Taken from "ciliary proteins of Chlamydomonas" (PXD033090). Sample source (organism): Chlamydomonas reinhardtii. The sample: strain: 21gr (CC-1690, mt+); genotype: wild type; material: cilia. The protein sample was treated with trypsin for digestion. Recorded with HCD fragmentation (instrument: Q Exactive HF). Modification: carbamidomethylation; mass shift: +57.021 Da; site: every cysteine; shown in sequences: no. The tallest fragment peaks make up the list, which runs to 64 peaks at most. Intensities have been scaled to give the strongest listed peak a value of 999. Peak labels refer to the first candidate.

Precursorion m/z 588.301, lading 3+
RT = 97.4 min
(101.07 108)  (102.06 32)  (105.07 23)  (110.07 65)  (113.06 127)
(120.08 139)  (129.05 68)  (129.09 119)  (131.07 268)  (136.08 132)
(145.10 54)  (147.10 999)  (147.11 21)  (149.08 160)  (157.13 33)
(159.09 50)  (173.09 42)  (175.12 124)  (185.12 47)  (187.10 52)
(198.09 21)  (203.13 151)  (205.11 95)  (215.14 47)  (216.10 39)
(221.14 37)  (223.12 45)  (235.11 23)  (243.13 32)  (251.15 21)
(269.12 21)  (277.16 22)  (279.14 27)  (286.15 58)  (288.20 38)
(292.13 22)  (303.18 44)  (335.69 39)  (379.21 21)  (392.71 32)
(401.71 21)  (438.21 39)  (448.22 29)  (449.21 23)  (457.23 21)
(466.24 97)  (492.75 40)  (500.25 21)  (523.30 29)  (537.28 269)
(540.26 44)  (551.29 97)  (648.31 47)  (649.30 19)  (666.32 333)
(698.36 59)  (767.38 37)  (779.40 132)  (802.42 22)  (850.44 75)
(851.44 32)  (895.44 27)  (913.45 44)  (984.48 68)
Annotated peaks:
* 101.07 = immonium Q
* 102.06 = immonium E
* 110.07 = immonium H
* 120.08 = immonium F
* 136.08 = immonium Y
* 145.10 = a2
* 173.09 = b2
* 175.12 = y1
* 198.09 = int SQ-18
* 215.14 = int LE-28
* 216.10 = int SQ
* 235.11 = int FS
* 243.13 = int LE
* 251.15 = int HL
* 286.15 = y2-17
* 292.13 = int YQ
* 303.18 = y2
* 379.21 = int QHL
* 438.21 = b4
* 448.22 = b8-18(2+)
* 449.21 = y3-17
* 457.23 = b8(2+)
* 466.24 = y3
* 492.75 = b9(2+)
* 523.30 = a5
* 537.28 = y4
* 551.29 = b5
* 648.31 = y5-18
* 666.32 = y5
* 698.36 = b6
* 767.38 = b7-18
* 779.40 = y6
* 850.44 = y7
* 895.44 = b8-18
* 913.45 = b8
* 984.48 = b9
Proposed peptide: TAQHLFSQALEAYQR - 0.99
Modified residues: none
Molecular formula: C78H119N23O24
Calculated mass: 1761.8798 Da
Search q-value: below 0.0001
Protein match: Uncharacterized protein (CHLRE_17g740261v5, A0A2K3CRP4)
Species: Chlamydomonas reinhardtii
Residues whose order the peaks leave open: T1-A2, Q3-H4, S7-Q8